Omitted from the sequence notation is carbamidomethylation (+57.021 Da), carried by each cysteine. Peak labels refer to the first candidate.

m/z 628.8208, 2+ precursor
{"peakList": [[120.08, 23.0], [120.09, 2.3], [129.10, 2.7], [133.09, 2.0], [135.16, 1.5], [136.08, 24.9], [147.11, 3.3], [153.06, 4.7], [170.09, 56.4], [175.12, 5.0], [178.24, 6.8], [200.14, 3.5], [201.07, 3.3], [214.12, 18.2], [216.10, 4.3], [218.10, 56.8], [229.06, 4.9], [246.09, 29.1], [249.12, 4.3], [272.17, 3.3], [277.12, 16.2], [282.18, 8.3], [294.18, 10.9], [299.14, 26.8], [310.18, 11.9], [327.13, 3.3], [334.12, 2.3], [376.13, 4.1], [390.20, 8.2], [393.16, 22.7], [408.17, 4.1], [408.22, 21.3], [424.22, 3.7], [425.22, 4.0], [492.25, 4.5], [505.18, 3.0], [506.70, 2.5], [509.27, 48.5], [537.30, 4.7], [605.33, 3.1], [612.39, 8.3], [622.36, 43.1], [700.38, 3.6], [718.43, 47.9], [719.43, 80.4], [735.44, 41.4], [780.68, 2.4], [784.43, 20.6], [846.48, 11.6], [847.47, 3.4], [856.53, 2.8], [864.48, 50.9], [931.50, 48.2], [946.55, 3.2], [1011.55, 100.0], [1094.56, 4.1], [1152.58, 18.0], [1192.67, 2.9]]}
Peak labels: 147.11 y(1), 294.18 y(2), 408.22 y(3), 509.27 y(4), 622.36 y(5), 735.44 y(6), 864.48 y(7), 1011.55 y(8), 246.09 b(2), 393.16 b(3), 129.10 y(1)-H2O, 492.25 y(4)-NH3, 605.33 y(5)-NH3, 846.48 y(7)-H2O, 847.47 y(7)-NH3, 229.06 b(2)-NH3, 376.13 b(3)-NH3, 505.18 b(4)-NH3, 218.10 a(2), 216.10 TN internal, 249.12 FE-CO internal, 277.12 FE internal, 390.20 FEL internal, 120.08 F immonium
Proposed peptides: {"NMFELLTNFK": "near certain, 99%"}
PTMs: none
Molecular formula: C58H89N13O16S
Precursor error: -0.0 ppm
Explained intensity: 54%
Backbone bonds with an ion: 8 of 9
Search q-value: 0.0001
Protein match: Leucine-rich PPR motif-containing protein, mitochondrial-like (LOC113501818, A0A7E5WDZ9)
Protein's organism: Trichoplusia ni
Precursor neutral mass: 1255.627 Da
Order not fixed by the main ion series: N1-M2

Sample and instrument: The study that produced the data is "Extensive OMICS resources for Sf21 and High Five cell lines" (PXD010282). The study's record names Spodoptera frugiperda and Trichoplusia ni. Experimental condition: strain: High Five; material: cells; extract: tryptic peptides, high pH reversed-phase prefractionated; method: MaxQuant Andromeda peak list, HCD FTMS. The protein sample was treated with trypsin for digestion. Fragment peaks have been charge-reduced to 1+ wherever their charge could be determined.